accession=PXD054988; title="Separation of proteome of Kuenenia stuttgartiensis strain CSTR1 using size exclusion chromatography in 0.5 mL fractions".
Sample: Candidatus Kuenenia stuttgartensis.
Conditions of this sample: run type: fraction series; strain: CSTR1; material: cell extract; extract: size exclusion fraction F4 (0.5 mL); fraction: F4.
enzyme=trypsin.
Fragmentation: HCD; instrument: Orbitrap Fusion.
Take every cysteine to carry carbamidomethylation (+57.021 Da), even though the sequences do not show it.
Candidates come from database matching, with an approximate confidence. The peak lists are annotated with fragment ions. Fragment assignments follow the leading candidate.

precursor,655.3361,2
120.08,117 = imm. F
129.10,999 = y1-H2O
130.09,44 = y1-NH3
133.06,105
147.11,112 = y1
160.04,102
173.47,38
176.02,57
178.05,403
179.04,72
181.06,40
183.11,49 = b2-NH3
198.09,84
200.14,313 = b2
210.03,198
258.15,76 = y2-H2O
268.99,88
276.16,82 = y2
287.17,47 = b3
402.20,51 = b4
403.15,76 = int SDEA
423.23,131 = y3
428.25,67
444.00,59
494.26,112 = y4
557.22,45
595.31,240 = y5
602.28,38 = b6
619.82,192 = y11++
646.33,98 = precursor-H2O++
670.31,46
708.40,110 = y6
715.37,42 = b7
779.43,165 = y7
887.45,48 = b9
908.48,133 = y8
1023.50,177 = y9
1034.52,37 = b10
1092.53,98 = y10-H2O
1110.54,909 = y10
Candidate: AKSDEAITAFEK, near certain
Mods: none
Calculated mass: 1308.6561 Da
Precursor error: +1.1 ppm
Cleavages seen: 11 of 11
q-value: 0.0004
From protein: Similar to Tpr region of human peroxisomal targeting signal-1 receptor Pex5 (KsCSTR_11710, Q1PYD6)
Location: 122-133
Organism: Kuenenia stuttgartiensis